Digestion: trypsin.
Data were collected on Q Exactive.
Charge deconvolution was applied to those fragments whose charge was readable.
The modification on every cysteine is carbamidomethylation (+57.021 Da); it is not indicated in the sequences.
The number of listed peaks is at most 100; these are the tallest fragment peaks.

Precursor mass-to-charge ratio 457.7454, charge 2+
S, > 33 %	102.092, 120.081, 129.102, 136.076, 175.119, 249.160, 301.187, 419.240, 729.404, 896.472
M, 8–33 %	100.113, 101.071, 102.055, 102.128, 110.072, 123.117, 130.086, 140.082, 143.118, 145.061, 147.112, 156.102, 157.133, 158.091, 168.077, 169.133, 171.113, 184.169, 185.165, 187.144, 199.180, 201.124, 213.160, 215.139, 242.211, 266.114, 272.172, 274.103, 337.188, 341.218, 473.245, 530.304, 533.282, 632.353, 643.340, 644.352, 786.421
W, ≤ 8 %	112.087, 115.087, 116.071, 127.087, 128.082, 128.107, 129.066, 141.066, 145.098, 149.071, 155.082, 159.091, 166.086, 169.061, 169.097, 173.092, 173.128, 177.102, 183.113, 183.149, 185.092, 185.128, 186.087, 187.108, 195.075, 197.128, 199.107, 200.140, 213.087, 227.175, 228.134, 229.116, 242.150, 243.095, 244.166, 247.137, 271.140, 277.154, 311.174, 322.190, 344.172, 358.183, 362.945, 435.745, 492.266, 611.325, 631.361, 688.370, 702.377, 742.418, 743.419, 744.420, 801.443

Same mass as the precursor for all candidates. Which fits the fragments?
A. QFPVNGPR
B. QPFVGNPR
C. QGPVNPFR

Answer: C
Compare the matched b and y ions: 3 for A, 3 for B and 8 for C.

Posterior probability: 0.99
Fragment assignments: y1 (175.12), y2 (322.19), y3 (419.24), y4 (533.28), y5 (632.35), y6 (729.40), y7 (786.42), b2 (186.09), b2-H2O (168.08), b2-NH3 (169.06), b3-NH3 (266.11), a1 (101.07), a2 (158.09), immonium R-NH3 (112.09), immonium F (120.08)